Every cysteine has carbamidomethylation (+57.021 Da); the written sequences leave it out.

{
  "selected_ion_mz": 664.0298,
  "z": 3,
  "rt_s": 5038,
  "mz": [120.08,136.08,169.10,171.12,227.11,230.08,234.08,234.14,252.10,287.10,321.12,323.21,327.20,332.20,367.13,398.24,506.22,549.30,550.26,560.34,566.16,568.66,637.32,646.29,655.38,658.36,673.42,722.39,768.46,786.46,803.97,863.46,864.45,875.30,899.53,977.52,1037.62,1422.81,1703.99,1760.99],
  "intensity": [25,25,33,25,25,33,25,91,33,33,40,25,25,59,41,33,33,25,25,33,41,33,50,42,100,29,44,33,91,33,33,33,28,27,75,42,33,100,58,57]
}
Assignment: DNGPALLNGTGHGLLGGIVSK - secure
Modified residues: none
Calculated monoisotopic mass: 1989.0643 Da
Intensity explained: 52%
Bonds covered: 10 of 20
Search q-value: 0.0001
Precursor neutral mass: 1989.068 Da
Explained peaks:
m/z 169.10: internal PA
m/z 230.08: b2
m/z 234.14: y2
m/z 287.10: b3
m/z 367.13: b4-NH3
m/z 398.24: internal LLNG
m/z 550.26: b6-H2O
m/z 560.34: y6
m/z 655.38: y14^2
m/z 658.36: prec-NH3^3
m/z 673.42: y7
m/z 768.46: y16^2
m/z 803.97: y17^2
m/z 1037.62: y11
m/z 1422.81: y15
m/z 1703.99: y18
m/z 1760.99: y19

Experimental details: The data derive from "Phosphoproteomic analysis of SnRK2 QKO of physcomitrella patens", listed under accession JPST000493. The sample: organism: Physcomitrella patens. For digestion, trypsin was used. The measurements were made on TripleTOF 5600.